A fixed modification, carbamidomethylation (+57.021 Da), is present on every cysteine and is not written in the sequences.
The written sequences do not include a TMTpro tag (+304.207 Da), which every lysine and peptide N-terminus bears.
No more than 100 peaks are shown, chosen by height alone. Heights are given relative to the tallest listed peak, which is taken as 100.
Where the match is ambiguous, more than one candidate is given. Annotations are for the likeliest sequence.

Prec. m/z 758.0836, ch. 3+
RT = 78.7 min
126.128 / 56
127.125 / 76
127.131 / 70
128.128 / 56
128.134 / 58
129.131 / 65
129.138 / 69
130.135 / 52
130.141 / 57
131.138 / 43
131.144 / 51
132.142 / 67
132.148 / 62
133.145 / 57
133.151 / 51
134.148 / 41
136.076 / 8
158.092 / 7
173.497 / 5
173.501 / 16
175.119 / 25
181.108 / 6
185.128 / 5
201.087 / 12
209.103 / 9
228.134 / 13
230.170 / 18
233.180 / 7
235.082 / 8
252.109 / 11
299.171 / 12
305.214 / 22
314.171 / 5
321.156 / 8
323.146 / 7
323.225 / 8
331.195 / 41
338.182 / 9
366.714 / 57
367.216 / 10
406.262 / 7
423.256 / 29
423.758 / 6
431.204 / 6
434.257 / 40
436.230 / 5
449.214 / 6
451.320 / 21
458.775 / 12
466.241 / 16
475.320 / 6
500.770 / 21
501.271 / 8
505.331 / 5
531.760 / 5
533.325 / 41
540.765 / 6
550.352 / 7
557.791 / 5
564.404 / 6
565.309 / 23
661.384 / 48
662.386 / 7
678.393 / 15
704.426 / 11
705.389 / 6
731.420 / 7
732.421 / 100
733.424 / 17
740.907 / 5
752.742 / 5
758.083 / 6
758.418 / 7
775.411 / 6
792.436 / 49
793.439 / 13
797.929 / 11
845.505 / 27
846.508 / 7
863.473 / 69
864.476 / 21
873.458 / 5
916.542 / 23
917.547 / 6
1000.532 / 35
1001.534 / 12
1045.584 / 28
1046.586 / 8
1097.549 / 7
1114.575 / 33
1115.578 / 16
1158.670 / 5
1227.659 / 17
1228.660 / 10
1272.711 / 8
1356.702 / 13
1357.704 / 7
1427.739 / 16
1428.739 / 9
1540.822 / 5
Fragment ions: 175.119: y1 +R | 338.182: y2 +Y | 466.241: y3 +Q | 565.309: y4 +V | 678.393: y5 +I | 792.436: y6 +N | 863.473: y7 +A | 1000.532: y8 +H | 500.770: y8++ | 1114.575: y9 +N | 557.791: y9++ | 1227.659: y10 +L | 1356.702: y11 +E | 1427.739: y12 +A | 1540.822: y13 +L | 434.257: b1 +E | 533.325: b2 +V | 661.384: b3 +Q | 732.421: b4 +A | 845.505: b5 +L | 916.542: b6 +A | 1045.584: b7 +E | 1158.670: b8 +L | 1272.711: b9 +N | 705.389: b10++ +H | 740.907: b11++ +A | 797.929: b12++ +N | 158.092: y1-NH3 | 321.156: y2-NH3 | 449.214: y3-NH3 | 775.411: y6-NH3 | 1097.549: y9-NH3 | 406.262: a1 | 505.331: a2 | 704.426: a4 | 758.083: prec+++ | 181.108: HA-CO internal | 185.128: AL internal | 201.087: AE internal | 209.103: HA internal | 228.134: VQ internal | 252.109: NH internal | 299.171: VQA internal | 314.171: LAE internal | 323.146: NHA internal | 436.230: LNHA internal | 136.076: Y immonium | 305.214: cleaved tag | 126.128: tag reporter | 127.125: tag reporter | 127.131: tag reporter | 128.128: tag reporter | 128.134: tag reporter | 129.131: tag reporter | 129.138: tag reporter | 130.135: tag reporter | 130.141: tag reporter | 131.138: tag reporter | 131.144: tag reporter | 132.142: tag reporter | 132.148: tag reporter | 133.145: tag reporter | 133.151: tag reporter | 134.148: tag reporter | 501.271: y8++ iso1 | 662.386: b3 iso1 | 733.424: b4 iso1 | 758.418: prec+++ iso1 | 793.439: y6 iso1 | 846.508: b5 iso1 | 864.476: y7 iso1 | 917.547: b6 iso1 | 1001.534: y8 iso1 | 1046.586: b7 iso1 | 1115.578: y9 iso1 | 1228.660: y10 iso1 | 1357.704: y11 iso1 | 1428.739: y12 iso1
Proposed sequence: EVQALAELNHANIVQYR (near certain)
PTMs: only the fixed ones
Matched intensity: 87%
Cleavages seen: 16 of 16
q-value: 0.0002
Protein: Interferon-induced, double-stranded RNA-activated protein kinase (Eif2ak2, Q63184)

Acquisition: Sample species: Rattus norvegicus. Recorded for this sample: material: whole brain. Proteolysis was carried out with trypsin. Note that the data were acquired on Orbitrap Fusion with HCD fragmentation.